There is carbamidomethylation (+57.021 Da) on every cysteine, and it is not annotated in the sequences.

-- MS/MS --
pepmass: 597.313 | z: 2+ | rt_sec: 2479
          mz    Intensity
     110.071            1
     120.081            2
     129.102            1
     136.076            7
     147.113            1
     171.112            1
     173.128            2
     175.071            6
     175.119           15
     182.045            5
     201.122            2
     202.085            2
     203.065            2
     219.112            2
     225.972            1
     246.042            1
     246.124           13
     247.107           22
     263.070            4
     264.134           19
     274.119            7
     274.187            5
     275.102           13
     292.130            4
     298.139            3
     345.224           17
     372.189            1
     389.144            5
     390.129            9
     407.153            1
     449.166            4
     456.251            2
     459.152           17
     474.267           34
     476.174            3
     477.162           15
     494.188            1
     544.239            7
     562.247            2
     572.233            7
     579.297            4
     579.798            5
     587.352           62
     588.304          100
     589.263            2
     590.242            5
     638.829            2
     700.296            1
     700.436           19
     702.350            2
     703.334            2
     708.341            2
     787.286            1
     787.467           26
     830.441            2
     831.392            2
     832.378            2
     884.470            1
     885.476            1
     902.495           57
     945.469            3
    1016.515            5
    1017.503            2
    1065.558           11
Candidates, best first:
#1 QYDSLLEAVR [0.99]
Molecular formula: C52H84N14O18
Theoretical neutral mass: 1192.6088 Da
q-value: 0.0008
Measured neutral mass: 1192.611 Da
Stretches of unproven order: none
Assigned peaks: {"Y immonium": 136.08, "int AV": 171.11, "int SL-CO": 173.13, "int DS-CO": 175.07, "y1": 175.12, "int SL": 201.12, "int DS": 203.07, "a2": 264.13, "b2-H2O": 274.12, "y2": 274.19, "b2-NH3": 275.10, "b2": 292.13, "y3": 345.22, "b3-H2O": 389.14, "b3-NH3": 390.13, "b3": 407.15, "y4": 474.27, "b4-H2O": 476.17, "b4-NH3": 477.16, "b4": 494.19, "y5": 587.35, "prec-H2O++": 588.30, "b5-H2O": 589.26, "b5-NH3": 590.24, "y6": 700.44, "b6-H2O": 702.35, "b6-NH3": 703.33, "y7": 787.47, "b7-H2O": 831.39, "b7-NH3": 832.38, "y8-NH3": 885.48, "y8": 902.50, "y9": 1065.56}

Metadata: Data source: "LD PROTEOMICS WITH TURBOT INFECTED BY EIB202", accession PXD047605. Sample from Scophthalmus maximus. The sample: material: liver lipid droplets; time: 48 hours post-injection; treatment: PBS injection (control). The proteins were cleaved with trypsin. Peptides were fragmented with HCD and the spectra were recorded on Q Exactive HF.